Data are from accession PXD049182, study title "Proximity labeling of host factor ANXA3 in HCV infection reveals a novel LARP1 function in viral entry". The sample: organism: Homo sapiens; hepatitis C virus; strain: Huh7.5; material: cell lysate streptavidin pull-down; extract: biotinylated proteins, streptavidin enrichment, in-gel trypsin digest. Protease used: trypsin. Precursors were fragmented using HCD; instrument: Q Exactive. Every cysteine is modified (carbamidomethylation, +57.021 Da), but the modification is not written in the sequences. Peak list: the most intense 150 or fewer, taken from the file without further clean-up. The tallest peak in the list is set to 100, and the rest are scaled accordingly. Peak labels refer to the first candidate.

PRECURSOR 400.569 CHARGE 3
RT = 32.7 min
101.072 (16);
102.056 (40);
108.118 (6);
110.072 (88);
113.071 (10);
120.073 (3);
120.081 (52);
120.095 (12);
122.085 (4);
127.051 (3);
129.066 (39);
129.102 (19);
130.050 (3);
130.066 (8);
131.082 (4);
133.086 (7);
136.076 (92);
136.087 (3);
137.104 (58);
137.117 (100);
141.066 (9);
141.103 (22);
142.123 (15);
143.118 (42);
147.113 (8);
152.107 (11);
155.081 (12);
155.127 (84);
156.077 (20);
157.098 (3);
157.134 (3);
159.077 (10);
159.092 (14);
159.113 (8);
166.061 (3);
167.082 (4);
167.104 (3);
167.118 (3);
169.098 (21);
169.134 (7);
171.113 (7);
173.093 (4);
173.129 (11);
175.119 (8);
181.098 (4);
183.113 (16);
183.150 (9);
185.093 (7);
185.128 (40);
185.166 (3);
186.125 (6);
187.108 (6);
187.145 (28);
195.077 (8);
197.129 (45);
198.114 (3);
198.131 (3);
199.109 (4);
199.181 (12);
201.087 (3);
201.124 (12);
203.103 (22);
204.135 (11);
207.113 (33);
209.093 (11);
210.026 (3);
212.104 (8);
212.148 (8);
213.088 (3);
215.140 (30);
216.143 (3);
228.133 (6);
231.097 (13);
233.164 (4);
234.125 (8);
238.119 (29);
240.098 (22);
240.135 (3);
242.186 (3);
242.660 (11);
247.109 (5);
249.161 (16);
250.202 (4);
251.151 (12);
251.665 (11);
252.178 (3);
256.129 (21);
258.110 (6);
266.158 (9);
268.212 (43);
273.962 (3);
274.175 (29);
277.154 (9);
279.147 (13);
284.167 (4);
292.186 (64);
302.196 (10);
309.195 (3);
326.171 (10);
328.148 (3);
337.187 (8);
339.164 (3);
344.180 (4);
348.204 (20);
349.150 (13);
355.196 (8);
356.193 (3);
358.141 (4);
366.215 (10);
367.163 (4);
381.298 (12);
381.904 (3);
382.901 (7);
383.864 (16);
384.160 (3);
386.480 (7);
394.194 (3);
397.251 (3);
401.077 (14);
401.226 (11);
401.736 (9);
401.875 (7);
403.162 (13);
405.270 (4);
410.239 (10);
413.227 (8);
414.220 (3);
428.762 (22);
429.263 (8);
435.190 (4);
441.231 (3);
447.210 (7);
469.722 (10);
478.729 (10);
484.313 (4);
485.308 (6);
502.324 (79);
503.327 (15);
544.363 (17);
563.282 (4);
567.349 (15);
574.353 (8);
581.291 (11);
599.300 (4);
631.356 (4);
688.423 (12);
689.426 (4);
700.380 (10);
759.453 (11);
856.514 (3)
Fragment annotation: 155.127: y1 +K[Label:13C(6)15N(2)], 292.186: y2 +H, 405.270: y3 +I, 502.324: y4 +P, 251.665: y4++, 688.423: y6 +SV, 856.514: y8 +PA, 428.762: y8++, 215.140: b2 +LT, 344.180: b3 +E, 441.231: b4 +P, 599.300: b6 +AS, 137.117: y1-H2O, 274.175: y2-H2O, 484.313: y4-H2O, 197.129: b2-H2O, 326.171: b3-H2O, 581.291: b6-H2O, 187.145: a2, 238.119: internal PAS-H2O, 256.129: internal PAS, 328.148: internal TEP, 348.204: internal PIH, 355.196: internal PASV, 102.056: immonium E, 110.072: immonium H, 198.131: b2-H2O iso1, 216.143: b2 iso1, 429.263: y8++ iso1, 503.327: y4 iso1, 689.426: y6 iso1
Putative IDs:
  LTEPASVPIHK[Label:13C(6)15N(2)] | confident, 99%
PTMs: a heavy SILAC label on K11
Calculated monoisotopic mass: 1198.6801 Da
Explained intensity: 38%
Bond coverage: 9 of 10
Protein: Rab3 GTPase-activating protein catalytic subunit (RAB3GAP1, Q15042)
Position in protein: 367-377
Precursor neutral mass: 1198.685 Da
Order not shown by the fragments: L1-T2